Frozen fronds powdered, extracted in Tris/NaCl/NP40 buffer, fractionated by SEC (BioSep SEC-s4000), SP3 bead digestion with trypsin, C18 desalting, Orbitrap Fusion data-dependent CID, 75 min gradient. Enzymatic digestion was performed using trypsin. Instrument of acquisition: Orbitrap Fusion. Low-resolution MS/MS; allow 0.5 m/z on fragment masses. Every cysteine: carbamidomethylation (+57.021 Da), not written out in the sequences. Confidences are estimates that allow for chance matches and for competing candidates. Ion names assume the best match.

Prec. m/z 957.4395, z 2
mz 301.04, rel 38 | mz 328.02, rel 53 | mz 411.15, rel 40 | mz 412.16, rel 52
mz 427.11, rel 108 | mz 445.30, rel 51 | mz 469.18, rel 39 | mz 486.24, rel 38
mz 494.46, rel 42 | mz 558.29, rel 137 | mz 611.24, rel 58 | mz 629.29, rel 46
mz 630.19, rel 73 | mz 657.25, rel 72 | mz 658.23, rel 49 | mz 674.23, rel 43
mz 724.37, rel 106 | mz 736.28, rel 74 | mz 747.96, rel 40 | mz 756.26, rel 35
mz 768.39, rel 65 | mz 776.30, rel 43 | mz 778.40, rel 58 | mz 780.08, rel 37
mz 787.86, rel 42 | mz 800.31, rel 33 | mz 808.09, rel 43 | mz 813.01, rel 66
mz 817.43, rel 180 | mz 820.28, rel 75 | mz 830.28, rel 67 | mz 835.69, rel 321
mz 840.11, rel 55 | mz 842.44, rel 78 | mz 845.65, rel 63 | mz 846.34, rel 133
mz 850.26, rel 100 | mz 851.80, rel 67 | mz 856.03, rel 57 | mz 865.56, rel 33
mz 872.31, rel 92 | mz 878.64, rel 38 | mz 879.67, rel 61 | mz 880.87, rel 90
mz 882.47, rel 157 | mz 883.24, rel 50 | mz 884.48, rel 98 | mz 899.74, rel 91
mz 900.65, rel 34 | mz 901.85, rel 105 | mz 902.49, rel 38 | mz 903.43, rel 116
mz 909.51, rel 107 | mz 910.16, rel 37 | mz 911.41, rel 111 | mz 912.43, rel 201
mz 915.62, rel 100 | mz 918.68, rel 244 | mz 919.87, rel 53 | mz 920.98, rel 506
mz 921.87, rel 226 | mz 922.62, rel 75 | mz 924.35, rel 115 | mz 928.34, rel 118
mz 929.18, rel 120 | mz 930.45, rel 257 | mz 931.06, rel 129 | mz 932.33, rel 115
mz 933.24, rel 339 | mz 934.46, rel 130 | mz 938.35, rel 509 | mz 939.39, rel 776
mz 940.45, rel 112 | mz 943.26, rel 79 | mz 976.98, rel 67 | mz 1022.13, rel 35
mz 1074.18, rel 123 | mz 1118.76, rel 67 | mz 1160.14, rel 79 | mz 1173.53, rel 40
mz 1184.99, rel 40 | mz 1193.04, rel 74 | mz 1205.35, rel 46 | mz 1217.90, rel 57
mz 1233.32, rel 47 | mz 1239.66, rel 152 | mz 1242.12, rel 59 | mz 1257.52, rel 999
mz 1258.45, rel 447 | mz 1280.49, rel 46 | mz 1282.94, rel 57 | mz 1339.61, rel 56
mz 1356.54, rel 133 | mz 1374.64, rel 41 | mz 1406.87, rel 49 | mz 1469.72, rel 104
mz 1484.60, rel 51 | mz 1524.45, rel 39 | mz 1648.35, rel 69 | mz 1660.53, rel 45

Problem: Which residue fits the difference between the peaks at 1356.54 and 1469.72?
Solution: The peaks are 113.18 apart, matching leucine or isoleucine (L/I) with residue mass 113.08.

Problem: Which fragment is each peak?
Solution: y3 +HQK (412.16) | y7 (830.28) | y11 (1257.52) | y12 +V (1356.54) | y13 +L (1469.72) | y15++ +TV (835.69) | b4 (445.30) | b5 +L (558.29) | b6 +V (657.25) | b16++ (884.48) | y5-NH3 (611.24) | y12-NH3 (1339.61) | b3-H2O (328.02) | b4-H2O (427.11) | b7-H2O (736.28) | b14-H2O (1484.60) | y11 isotope (1258.45)

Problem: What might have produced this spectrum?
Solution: DETVLVPDNTSDTDHQK
Probability: 0.99

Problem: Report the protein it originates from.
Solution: Survival protein SurE-like phosphatase/nucleotidase domain-containing protein (KP509_18G063200, A0A8T2SQ37), residues 249 to 265.

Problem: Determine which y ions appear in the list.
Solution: y3, y7, y11, y12, y13 and y15.

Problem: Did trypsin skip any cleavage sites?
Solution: Count: 0.